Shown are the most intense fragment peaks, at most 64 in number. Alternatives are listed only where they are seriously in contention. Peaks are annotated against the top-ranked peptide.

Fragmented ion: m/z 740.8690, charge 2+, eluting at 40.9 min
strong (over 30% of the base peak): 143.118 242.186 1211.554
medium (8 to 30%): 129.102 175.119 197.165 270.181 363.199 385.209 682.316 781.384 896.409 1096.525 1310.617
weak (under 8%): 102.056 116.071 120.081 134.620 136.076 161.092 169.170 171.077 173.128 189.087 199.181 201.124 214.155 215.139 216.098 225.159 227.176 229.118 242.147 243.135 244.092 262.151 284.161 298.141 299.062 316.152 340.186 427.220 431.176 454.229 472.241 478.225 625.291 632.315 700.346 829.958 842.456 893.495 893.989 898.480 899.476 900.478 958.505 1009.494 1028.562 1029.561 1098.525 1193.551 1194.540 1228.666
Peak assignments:
| m/z | ion |
|---|---|
| 143.12 | a1 |
| 242.19 | a2 |
| 1211.55 | y11 |
| 781.38 | y7 |
| 682.32 | y6 |
| 896.41 | y8 |
| 363.20 | y3 |
| 1096.53 | y10 |
| 270.18 | b2 |
| 385.21 | b3 |
| 1310.62 | y12 |
| 175.12 | y1 |
| 454.23 | b4-H2O |
| 1009.49 | y9 |
| 472.24 | b4 |
| 161.09 | int TS-CO |
| 189.09 | int TS |
| 478.23 | y4 |
| 316.15 | int DSL |
| 1193.55 | y11-H2O |
| 120.08 | immonium F |
| 700.35 | b6 |
| 625.29 | y5 |
| 173.13 | int SL-CO |
| 431.18 | int DSLD |
| 201.12 | int SL |
| 262.15 | y2 |
| 171.08 | int TS-H2O |
| 298.14 | int DSL-H2O |
| 229.12 | int LD |
Candidate sequences:
* [Carbamidomethyl]-LVDSLDVGFDTSR (confidence 0.75)
Precursor neutral mass: 1479.723 Da

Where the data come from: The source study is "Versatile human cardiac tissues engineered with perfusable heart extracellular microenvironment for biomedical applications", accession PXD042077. Organism(s): Sus scrofa domesticus. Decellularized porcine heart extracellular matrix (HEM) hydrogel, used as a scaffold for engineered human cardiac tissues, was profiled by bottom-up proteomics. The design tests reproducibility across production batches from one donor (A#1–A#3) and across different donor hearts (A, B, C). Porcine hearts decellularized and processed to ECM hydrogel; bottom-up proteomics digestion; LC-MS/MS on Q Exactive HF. The sample: material: decellularized heart extracellular matrix hydrogel. The sample was digested using trypsin. Acquisition: HCD on Q Exactive HF.